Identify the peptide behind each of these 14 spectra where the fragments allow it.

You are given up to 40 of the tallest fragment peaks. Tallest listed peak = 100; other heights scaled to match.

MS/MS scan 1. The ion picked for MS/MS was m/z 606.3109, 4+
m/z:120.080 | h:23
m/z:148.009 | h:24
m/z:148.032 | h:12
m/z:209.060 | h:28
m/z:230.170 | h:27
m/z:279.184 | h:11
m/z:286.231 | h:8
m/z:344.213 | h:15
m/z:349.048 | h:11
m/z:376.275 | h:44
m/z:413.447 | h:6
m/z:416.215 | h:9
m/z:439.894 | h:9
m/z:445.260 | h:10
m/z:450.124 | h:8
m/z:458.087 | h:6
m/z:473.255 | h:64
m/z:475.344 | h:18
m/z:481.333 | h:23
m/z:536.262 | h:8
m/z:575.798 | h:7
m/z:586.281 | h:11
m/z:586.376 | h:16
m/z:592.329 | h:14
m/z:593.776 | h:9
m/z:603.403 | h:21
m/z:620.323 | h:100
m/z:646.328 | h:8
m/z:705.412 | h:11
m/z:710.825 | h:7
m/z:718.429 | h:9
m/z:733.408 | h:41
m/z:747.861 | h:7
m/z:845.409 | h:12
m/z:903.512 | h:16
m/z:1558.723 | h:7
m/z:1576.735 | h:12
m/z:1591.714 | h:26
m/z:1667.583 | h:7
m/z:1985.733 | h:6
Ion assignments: 376.275: y1 +K[+229.1629], 475.344: y2 +V, 603.403: y3 +Q, 718.429: y4 +D, 536.262: y7^2 +SD[+37.9469]I, 593.776: y8^2 +D, 710.825: y10^2 +AY, 1576.735: y12 +GV, 845.409: y13^2 +I, 344.213: b1 +[+229.1629]-N, 473.255: b2 +E, 620.323: b3 +F, 733.408: b4 +I, 903.512: b6 +IG, 1591.714: b12, 586.376: y3-NH3, 1558.723: y12-H2O, 445.260: a2, 592.329: a3, 705.412: a4, 120.080: imm(F), 230.170: tag ion
Shortlist:
1. [+229.1629]-NEFIIGVAYDSDIDQVK[+229.1629] with a calcium ion in place of two protons (+37.947 Da) (unlocalised), probability 0.90
Observed mass: 2421.214 Da

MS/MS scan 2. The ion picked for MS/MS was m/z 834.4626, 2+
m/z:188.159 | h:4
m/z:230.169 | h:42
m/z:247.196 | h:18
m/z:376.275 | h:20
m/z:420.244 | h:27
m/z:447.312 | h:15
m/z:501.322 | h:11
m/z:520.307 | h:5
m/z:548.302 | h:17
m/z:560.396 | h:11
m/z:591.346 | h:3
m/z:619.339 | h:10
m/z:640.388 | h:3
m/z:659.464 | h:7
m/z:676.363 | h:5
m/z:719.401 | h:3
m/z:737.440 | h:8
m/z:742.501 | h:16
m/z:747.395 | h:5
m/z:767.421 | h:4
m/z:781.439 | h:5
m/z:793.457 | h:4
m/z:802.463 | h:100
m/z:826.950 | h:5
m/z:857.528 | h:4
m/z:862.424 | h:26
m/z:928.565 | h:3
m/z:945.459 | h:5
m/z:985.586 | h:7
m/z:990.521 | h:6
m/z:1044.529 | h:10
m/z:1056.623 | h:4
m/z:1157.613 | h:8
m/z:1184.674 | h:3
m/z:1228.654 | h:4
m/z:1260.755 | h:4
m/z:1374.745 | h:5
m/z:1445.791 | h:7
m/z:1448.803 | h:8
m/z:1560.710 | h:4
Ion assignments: 376.275: y1 +K[+229.1629], 447.312: y2 +A, 560.396: y3 +L, 659.464: y4 +V, 420.244: b1 +[+229.1629]-W[+3.9949], 548.302: b2 +Q, 619.339: b3 +A, 676.363: b4 +G, 747.395: b5 +A, 862.424: b6 +D, 742.501: y5-CH4SO, 857.528: y6-CH4SO, 928.565: y7-CH4SO, 985.586: y8-CH4SO, 1056.623: y9-CH4SO, 1184.674: y10-CH4SO, 945.459: b7-CH4SO, 1044.529: b8-CH4SO, 1157.613: b9-CH4SO, 1228.654: b10-CH4SO, 520.307: a2, 591.346: a3, 719.401: a5, 802.463: prec-CH4SO^2, 230.169: tag ion
Shortlist:
1. [+229.1629]-W[+3.9949]QAGADM[+15.9949]VLAK[+229.1629], probability 0.90
Molecular formula: C68[13C]8H124N16[15N]2O21S | Precursor mass error: -0.7 ppm | Intensity explained: 79% | Observed mass: 1666.911 Da

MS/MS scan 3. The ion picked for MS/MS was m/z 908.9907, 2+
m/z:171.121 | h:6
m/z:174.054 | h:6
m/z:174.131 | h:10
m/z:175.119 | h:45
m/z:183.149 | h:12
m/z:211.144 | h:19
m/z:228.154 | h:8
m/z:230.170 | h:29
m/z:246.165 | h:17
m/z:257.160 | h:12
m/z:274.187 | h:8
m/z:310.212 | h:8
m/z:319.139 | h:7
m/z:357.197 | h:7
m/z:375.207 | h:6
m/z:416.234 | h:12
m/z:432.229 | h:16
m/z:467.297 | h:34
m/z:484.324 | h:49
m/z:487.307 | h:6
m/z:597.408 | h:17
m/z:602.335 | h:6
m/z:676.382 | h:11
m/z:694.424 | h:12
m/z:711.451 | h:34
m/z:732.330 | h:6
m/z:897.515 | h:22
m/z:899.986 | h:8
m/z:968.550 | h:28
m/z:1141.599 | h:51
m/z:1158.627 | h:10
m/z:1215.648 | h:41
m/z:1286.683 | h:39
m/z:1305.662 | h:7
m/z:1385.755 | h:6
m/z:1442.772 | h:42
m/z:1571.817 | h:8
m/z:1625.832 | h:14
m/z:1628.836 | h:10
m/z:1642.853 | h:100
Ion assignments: 175.119: y1 +R, 274.187: y2 +V, 484.324: y4 +PL, 597.408: y5 +L, 711.451: y6 +N, 897.515: y8 +GE, 416.234: b2 +[+229.1629]-EG, 1642.853: b14, 257.160: y2-NH3, 467.297: y4-NH3, 694.424: y6-NH3, 1625.832: b14-NH3, 487.307: a3, 899.986: prec-H2O^2, 183.149: internal LP-CO, 211.144: internal LP, 310.212: internal PLV, 319.139: internal AGW[+3.9949], 230.170: tag ion
Shortlist:
1. [+229.1629]-EGVAGW[+3.9949]SGENLPLVR, probability 0.85
Molecular formula: C77[13C]4H130N21[15N]O25 | Precursor mass error: -0.7 ppm | Intensity explained: 57% | Observed mass: 1815.967 Da

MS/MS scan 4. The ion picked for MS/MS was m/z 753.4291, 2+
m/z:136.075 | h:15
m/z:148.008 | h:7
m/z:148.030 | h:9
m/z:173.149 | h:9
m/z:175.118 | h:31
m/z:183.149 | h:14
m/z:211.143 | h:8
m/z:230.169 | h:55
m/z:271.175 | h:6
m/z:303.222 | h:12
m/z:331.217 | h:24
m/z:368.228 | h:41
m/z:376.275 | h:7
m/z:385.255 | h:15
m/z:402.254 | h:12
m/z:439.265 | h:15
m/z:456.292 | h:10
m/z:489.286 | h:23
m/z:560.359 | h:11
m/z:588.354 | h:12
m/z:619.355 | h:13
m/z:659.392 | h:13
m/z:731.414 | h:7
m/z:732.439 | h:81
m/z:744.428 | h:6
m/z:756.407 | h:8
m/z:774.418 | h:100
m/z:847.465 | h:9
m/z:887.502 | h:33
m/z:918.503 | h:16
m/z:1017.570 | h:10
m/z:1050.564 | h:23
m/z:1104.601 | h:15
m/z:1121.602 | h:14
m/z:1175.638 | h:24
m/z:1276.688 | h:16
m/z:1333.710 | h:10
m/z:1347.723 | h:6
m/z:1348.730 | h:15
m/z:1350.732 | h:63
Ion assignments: 175.118: y1 +R, 385.255: y3 +PI, 456.292: y4 +A, 619.355: y5 +Y, 732.439: y6 +L, 847.465: y7 +D, 918.503: y8 +A, 1017.570: y9 +V, 1104.601: y10 +S, 1175.638: y11 +A, 331.217: b1 +[+229.1629]-T, 402.254: b2 +A, 489.286: b3 +S, 588.354: b4 +V, 659.392: b5 +A, 774.418: b6 +D, 887.502: b7 +L, 1050.564: b8 +Y, 1121.602: b9 +A, 271.175: y2-NH3, 368.228: y3-NH3, 439.265: y4-NH3, 756.407: b6-H2O, 303.222: a1, 560.359: a4, 744.428: prec-H2O^2, 183.149: internal PI-CO, 211.143: internal PI, 136.075: imm(Y), 230.169: tag ion
Shortlist:
1. [+229.1629]-TASVADLYAPIR, probability 0.75
Observed mass: 1504.844 Da

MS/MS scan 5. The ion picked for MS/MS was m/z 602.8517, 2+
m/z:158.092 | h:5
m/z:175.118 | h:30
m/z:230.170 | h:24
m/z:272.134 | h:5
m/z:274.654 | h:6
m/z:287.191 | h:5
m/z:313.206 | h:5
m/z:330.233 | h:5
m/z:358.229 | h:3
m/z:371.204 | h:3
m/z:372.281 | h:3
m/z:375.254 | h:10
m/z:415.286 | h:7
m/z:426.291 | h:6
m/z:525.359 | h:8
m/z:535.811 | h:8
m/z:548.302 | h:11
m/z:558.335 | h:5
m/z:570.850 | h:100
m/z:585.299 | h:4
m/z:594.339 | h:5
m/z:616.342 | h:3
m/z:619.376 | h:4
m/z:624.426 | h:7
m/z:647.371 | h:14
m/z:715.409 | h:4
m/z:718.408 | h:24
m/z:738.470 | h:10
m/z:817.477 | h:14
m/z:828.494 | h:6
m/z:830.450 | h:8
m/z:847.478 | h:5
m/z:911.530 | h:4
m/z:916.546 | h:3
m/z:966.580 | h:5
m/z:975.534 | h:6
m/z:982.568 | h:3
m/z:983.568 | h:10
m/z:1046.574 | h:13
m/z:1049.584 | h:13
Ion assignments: 175.118: y1 +R, 558.335: y5, 847.478: y7 +W[+3.9949]V, 287.191: b1 +[+229.1629]-G, 358.229: b2 +A, 548.302: b3 +W[+3.9949], 647.371: b4 +V, 718.408: b5 +A, 817.477: b6 +V, 916.546: b7 +V, 158.092: y1-NH3, 272.134: y2-NH3, 371.204: y3-NH3, 830.450: y7-NH3, 330.233: a2, 619.376: a4, 594.339: prec-NH3^2, 230.170: tag ion
Shortlist:
1. [+229.1629]-GAW[+3.9949]VAVVNR, probability 0.90
Molecular formula: C51[13C]4H90N15[15N]O14 | Precursor mass error: -3.2 ppm | Intensity explained: 42% | Observed mass: 1203.689 Da

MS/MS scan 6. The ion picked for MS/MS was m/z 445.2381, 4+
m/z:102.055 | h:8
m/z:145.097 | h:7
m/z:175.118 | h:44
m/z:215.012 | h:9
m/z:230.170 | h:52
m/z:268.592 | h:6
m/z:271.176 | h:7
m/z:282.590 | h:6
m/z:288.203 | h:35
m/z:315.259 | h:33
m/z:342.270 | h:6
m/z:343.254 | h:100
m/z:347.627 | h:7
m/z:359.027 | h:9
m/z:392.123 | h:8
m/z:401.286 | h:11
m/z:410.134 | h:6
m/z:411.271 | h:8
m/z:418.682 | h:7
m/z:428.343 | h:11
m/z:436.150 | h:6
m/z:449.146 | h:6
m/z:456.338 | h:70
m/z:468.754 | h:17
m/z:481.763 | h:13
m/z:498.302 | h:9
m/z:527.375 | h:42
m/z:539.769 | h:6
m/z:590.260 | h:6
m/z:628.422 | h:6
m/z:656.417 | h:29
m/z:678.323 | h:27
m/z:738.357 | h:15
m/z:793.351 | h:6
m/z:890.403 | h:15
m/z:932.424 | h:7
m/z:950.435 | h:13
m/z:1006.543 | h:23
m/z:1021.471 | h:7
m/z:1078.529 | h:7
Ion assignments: 175.118: y1 +R, 288.203: y2 +L, 401.286: y3 +L, 950.435: y8, 1021.471: y9 +A, 343.254: b1 +[+229.1629]-L, 456.338: b2 +I, 527.375: b3 +A, 656.417: b4 +E, 1078.529: b8, 271.176: y2-NH3, 498.302: y4-NH3, 418.682: y7-NH3^2, 932.424: y8-H2O, 315.259: a1, 428.343: a2, 628.422: a4, 102.055: imm(E), 230.170: tag ion
Shortlist:
1. [+229.1629]-LIAETAPDANNLLR, carrying a calcium ion in place of two protons (+37.947 Da) at an undetermined site, probability 0.90
Observed mass: 1776.923 Da

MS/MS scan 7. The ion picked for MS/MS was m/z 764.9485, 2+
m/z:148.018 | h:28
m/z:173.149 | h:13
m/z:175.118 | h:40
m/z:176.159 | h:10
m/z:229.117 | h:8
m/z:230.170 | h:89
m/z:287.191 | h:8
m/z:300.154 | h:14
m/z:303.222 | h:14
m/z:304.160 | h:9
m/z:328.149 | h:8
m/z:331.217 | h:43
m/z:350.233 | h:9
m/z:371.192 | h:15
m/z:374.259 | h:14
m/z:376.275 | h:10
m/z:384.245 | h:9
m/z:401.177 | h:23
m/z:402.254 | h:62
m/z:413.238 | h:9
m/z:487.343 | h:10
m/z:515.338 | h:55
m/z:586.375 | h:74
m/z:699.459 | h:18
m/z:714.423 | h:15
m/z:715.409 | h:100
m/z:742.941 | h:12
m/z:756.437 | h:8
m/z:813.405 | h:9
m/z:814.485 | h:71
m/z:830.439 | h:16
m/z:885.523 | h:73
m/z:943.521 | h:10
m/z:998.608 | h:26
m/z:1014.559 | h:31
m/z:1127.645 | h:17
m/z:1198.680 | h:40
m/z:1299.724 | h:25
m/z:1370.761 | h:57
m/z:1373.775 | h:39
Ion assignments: 175.118: y1 +R, 304.160: y2 +Q[+0.9840], 715.409: y6, 830.439: y7 +D, 943.521: y8 +I, 1014.559: y9 +A, 1127.645: y10 +L, 1198.680: y11 +A, 331.217: b1 +[+229.1629]-T, 402.254: b2 +A, 515.338: b3 +L, 586.375: b4 +A, 699.459: b5 +I, 814.485: b6 +D, 885.523: b7 +A, 998.608: b8 +I, 401.177: y3-NH3, 813.405: y7-NH3, 384.245: b2-H2O, 303.222: a1, 374.259: a2, 487.343: a3, 756.437: prec-NH3^2, 229.117: internal ID, 300.154: internal AID, 371.192: internal AIDA, 413.238: internal LAID, 230.170: tag ion
Shortlist:
1. [+229.1629]-TALAIDAIINQ[+0.9840]R, probability 0.99
Molecular formula: C64[13C]4H118N17[15N]O21 | Precursor mass error: +0.1 ppm | Intensity explained: 79% | Observed mass: 1527.882 Da

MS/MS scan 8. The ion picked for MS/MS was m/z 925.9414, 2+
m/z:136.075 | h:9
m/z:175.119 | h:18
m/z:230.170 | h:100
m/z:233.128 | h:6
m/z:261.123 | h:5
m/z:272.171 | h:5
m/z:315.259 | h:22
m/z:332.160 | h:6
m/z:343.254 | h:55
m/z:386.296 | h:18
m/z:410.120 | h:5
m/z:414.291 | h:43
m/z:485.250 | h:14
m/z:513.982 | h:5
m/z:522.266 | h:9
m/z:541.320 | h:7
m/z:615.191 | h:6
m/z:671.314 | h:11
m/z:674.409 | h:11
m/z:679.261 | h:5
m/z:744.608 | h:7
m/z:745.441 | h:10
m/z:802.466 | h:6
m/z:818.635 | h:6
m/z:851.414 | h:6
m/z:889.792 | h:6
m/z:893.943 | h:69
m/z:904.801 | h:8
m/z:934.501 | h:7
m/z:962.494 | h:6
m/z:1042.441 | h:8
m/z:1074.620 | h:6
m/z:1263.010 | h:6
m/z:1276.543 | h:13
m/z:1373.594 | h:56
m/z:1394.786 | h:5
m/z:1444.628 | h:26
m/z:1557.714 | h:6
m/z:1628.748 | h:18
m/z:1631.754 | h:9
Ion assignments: 175.119: y1 +R, 485.250: y3 +YF, 671.314: y5 +GE, 343.254: b1 +[+229.1629]-L, 414.291: b2 +A, 674.409: b4 +PY, 745.441: b5 +A, 802.466: b6 +G, 962.494: b7 +C[+57.0215], 1042.441: y9-CH4SO, 1276.543: y11-CH4SO, 1373.594: y12-CH4SO, 1444.628: y13-CH4SO, 315.259: a1, 386.296: a2, 934.501: a7, 893.943: prec-CH4SO^2, 332.160: internal APY, 136.075: imm(Y), 230.170: tag ion
Shortlist:
1. [+229.1629]-LAPYAGC[+57.0215]AM[+15.9949]GEYFR, probability 0.99
Molecular formula: C80[13C]4H124N19[15N]O23S2 | Precursor mass error: -0.6 ppm | Intensity explained: 79% | Observed mass: 1849.868 Da

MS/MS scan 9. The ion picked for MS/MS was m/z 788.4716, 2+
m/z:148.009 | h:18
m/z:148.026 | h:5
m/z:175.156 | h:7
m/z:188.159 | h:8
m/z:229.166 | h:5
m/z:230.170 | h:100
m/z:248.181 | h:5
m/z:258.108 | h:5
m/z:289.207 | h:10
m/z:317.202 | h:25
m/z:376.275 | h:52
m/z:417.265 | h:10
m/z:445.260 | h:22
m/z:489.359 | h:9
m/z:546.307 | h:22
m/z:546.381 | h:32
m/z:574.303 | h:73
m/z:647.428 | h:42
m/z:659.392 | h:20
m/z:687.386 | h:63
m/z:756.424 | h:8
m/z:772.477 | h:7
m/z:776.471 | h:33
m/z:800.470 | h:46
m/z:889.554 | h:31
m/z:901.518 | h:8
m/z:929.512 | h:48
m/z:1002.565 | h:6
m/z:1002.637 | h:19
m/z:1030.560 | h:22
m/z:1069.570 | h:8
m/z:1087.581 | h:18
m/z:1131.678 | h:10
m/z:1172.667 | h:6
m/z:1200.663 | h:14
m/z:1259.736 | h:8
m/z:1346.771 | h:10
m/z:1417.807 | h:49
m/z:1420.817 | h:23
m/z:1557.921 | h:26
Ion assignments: 376.275: y1 +K[+229.1629], 489.359: y2 +I, 546.381: y3 +G, 647.428: y4 +T, 776.471: y5 +E, 889.554: y6 +L, 1002.637: y7 +L, 1131.678: y8 +E, 1259.736: y9 +Q, 317.202: b1 +[+229.1629]-S, 445.260: b2 +Q, 574.303: b3 +E, 687.386: b4 +L, 800.470: b5 +L, 929.512: b6 +E, 1030.560: b7 +T, 1087.581: b8 +G, 1200.663: b9 +I, 1069.570: b8-H2O, 289.207: a1, 417.265: a2, 546.307: a3, 659.392: a4, 772.477: a5, 901.518: a6, 1002.565: a7, 1172.667: a9, 258.108: internal QE, 230.170: tag ion
Shortlist:
1. [+229.1629]-SQELLETGIK[+229.1629], probability 0.99
Molecular formula: C64[13C]8H124N14[15N]2O22 | Precursor mass error: +0.1 ppm | Intensity explained: 82% | Observed mass: 1574.929 Da

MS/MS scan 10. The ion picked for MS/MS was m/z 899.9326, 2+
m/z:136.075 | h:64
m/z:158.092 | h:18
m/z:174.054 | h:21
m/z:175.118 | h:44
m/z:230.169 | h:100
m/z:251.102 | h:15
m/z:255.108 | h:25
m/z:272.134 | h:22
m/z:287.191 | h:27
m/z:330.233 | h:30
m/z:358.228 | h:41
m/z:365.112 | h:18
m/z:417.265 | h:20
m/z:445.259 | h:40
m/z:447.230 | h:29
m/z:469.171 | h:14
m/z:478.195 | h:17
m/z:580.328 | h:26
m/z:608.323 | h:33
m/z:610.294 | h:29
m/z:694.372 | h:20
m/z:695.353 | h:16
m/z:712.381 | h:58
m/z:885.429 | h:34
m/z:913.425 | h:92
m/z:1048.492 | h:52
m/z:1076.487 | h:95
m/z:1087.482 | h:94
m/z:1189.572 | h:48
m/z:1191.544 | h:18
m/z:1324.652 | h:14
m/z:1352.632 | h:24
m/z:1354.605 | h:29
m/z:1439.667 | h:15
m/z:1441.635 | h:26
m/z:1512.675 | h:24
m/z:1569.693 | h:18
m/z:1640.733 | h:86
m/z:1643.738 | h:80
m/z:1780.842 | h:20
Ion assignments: 175.118: y1 +R, 447.230: y4 +SAN, 610.294: y5 +Y, 1191.544: y9, 1354.605: y10 +Y, 1441.635: y11 +S, 1512.675: y12 +A, 287.191: b1 +[+229.1629]-G, 358.228: b2 +A, 445.259: b3 +S, 608.323: b4 +Y, 695.353: b5 +S, 913.425: b6 +W[+31.9898], 1076.487: b7 +Y, 1189.572: b8 +L, 1352.632: b9 +Y, 1439.667: b10 +S, 158.092: y1-NH3, 272.134: y2-NH3, 1087.482: y8-NH3, 330.233: a2, 417.265: a3, 580.328: a4, 885.429: a6, 1048.492: a7, 251.102: internal SY, 469.171: internal YSW[+31.9898], 136.075: imm(Y), 230.169: tag ion
Shortlist:
1. [+229.1629]-GASYSW[+31.9898]YLYSANR, probability 0.90
Molecular formula: C79[13C]4H116N19[15N]O25 | Precursor mass error: -1.0 ppm | Intensity explained: 75% | Observed mass: 1797.851 Da

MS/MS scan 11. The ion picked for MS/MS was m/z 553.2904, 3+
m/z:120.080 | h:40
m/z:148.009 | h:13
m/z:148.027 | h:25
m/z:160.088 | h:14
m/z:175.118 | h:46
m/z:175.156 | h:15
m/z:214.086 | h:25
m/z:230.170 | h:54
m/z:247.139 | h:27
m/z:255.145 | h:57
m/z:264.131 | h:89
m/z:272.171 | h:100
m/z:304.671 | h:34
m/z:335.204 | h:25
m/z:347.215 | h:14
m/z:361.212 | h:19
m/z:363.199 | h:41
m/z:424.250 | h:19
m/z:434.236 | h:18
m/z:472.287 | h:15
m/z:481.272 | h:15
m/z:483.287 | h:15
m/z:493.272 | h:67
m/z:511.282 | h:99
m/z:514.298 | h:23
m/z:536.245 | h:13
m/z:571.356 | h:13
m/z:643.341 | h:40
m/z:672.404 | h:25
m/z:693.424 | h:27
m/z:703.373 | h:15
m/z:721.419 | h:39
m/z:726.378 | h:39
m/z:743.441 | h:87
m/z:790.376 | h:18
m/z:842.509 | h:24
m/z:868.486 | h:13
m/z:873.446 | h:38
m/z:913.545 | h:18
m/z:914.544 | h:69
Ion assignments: 175.118: y1 +R, 272.171: y2 +P, 514.298: y4 +IE, 643.341: y5 +E, 790.376: y6 +M[+15.9949], 424.250: b2 +[+229.1629]-HG, 511.282: b3 +S, 304.671: b4^2 +P, 721.419: b5 +L, 361.212: b5^2, 868.486: b6 +F, 255.145: y2-NH3, 726.378: y6-CH4SO, 873.446: y7-CH4SO, 493.272: b3-H2O, 247.139: b3-H2O^2, 483.287: a3, 693.424: a5, 120.080: imm(F), 230.170: tag ion
Shortlist:
1. [+229.1629]-HGSPLFM[+15.9949]EIEPR, probability 0.99
Molecular formula: C71[13C]4H117N18[15N]O21S | Precursor mass error: -0.2 ppm | Intensity explained: 59% | Observed mass: 1656.849 Da

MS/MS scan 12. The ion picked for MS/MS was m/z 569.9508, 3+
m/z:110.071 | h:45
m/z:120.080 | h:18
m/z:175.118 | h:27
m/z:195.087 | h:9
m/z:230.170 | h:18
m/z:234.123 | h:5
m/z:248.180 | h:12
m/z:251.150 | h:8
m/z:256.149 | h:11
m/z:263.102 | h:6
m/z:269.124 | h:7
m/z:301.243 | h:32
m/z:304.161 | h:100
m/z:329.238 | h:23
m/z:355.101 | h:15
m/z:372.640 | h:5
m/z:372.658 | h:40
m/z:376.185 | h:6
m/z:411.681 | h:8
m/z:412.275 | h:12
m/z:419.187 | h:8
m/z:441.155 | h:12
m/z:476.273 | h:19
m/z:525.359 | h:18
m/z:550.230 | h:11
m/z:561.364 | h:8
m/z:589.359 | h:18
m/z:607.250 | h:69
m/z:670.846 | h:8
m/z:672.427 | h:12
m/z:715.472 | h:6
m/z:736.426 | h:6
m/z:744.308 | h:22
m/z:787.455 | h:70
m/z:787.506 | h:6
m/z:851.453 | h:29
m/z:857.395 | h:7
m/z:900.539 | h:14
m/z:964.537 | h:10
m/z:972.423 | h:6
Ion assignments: 175.118: y1 +R, 304.161: y2 +E, 419.187: y3 +D, 550.230: y4 +M, 607.250: y5 +G, 744.308: y6 +H, 372.658: y6^2, 857.395: y7 +L, 972.423: y8 +D, 329.238: b1 +[+229.1629]-V, 476.273: b2 +M[+15.9949], 589.359: b3 +L, 736.426: b4 +F, 851.453: b5 +D, 964.537: b6 +L, 412.275: b2-CH4SO, 525.359: b3-CH4SO, 672.427: b4-CH4SO, 787.455: b5-CH4SO, 900.539: b6-CH4SO, 301.243: a1, 561.364: a3, 195.087: internal HG, 251.150: internal LH, 263.102: internal FD, 376.185: internal LFD, 441.155: internal HGMD, 110.071: imm(H), 120.080: imm(F), 230.170: tag ion
Shortlist:
1. [+229.1629]-VM[+15.9949]LFDLHGMDER, probability 0.99
Molecular formula: C71[13C]4H119N18[15N]O22S2 | Precursor mass error: -1.0 ppm | Intensity explained: 89% | Observed mass: 1706.831 Da

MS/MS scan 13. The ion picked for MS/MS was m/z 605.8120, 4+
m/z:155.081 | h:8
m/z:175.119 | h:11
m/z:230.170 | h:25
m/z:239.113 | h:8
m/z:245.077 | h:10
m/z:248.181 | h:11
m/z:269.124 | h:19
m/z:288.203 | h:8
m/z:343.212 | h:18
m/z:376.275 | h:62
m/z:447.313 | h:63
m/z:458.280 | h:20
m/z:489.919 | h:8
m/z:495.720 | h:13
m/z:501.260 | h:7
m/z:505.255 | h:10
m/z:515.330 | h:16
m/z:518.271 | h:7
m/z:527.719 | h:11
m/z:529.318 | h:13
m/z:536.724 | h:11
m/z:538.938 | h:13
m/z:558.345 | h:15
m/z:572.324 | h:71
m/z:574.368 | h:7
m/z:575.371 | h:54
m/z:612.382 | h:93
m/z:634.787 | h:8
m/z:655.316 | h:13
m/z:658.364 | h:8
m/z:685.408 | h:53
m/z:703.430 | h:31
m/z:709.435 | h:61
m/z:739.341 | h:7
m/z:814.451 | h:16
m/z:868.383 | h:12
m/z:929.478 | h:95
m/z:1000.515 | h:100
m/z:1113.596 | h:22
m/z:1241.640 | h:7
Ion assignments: 175.119: y1 +R, 288.203: y2 +L, 515.330: y4 +NL, 612.382: y5 +P, 709.435: y6 +P, 458.280: b2 +[+229.1629]-LD, 529.318: b3 +A, 739.341: b5 +E[+23.9581]G, 868.383: b6 +E, 269.124: internal GNP, 230.170: tag ion
Shortlist:
1. [+229.1629]-LDAEGETMLTIP[+15.9949]GNPPNLLR and an aluminium ion in place of three protons (+23.958 Da), position not fixed by the fragments, probability 0.35
Observed mass: 2419.219 Da

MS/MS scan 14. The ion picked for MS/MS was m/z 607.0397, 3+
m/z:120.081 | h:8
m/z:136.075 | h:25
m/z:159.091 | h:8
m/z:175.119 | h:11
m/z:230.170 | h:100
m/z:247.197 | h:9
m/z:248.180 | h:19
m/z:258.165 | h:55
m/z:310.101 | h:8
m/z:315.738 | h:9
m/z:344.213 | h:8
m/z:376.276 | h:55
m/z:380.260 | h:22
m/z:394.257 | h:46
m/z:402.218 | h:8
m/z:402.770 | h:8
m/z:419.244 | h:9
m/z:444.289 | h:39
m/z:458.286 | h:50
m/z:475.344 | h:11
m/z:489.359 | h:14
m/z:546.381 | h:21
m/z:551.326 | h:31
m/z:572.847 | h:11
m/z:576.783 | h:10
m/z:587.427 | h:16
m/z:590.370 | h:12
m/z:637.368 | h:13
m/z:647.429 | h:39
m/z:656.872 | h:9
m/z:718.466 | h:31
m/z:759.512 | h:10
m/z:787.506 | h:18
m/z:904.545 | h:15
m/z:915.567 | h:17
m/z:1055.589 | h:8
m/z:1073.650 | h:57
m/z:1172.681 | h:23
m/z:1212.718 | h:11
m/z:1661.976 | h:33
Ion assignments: 376.276: y1 +K[+229.1629], 489.359: y2 +L, 546.381: y3 +G, 647.429: y4 +T, 718.466: y5 +A, 904.545: y6 +W, 587.427: b1 +[+229.1629]-K[+229.1629], 787.506: b3 +AE, 394.257: b3^2, 915.567: b4 +Q, 458.286: b4^2, 551.326: b5^2 +W, 1172.681: b6 +A, 637.368: b7^2 +T, 656.872: b8-H2O^2, 759.512: a3, 159.091: imm(W), 230.170: tag ion
Shortlist:
1. [+229.1629]-K[+229.1629]AEQWATGLK[+229.1629], probability 0.99
Molecular formula: C75[13C]12H142N17[15N]3O21 | Precursor mass error: +0.0 ppm | Intensity explained: 57% | Observed mass: 1818.097 Da

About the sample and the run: Cleaved with trypsin. Acquired on Orbitrap Fusion Lumos.